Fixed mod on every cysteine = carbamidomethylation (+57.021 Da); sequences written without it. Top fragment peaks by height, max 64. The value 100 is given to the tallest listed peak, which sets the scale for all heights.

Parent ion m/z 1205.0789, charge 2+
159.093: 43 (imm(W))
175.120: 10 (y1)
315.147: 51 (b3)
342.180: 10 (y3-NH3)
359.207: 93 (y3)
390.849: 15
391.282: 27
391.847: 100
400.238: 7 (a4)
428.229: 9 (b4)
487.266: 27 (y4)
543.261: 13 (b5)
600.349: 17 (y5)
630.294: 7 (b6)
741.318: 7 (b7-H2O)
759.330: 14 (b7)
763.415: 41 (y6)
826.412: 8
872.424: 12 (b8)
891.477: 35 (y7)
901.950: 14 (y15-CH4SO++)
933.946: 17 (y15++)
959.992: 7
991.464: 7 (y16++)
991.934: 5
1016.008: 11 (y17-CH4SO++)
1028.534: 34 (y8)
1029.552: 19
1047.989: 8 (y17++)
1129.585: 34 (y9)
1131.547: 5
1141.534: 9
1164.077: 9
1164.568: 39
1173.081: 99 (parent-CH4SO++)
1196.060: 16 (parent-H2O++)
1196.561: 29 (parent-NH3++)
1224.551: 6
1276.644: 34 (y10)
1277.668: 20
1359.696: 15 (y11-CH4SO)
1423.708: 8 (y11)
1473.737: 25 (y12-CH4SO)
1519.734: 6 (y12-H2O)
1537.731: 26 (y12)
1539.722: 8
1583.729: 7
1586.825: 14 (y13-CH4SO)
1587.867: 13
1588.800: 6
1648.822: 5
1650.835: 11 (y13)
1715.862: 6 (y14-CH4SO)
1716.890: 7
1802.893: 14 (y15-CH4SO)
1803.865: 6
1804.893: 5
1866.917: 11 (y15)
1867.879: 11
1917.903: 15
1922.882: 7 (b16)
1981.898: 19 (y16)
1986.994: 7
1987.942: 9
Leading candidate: AGWLDSELNM(ox)FTHQYLQPSR (confident)
Modified residues: oxidation on M10; Formula: C107H157N29O33S; Precursor mass error: +8.8 ppm; Share of listed intensity explained: 70%; Backbone bonds with an ion: 16 of 19; Stretches of unproven order: A1-W3, P18-S19

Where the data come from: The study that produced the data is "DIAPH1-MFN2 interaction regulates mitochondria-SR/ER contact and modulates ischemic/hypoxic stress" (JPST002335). The sample was sourced from Homo sapiens. The sample: material: purified recombinant proteins (DIAPH1 inhibitory domain and MFN2 cytosolic GTPase domain). Protease for the digest: trypsin. Acquisition: HCD on LTQ Orbitrap Velos.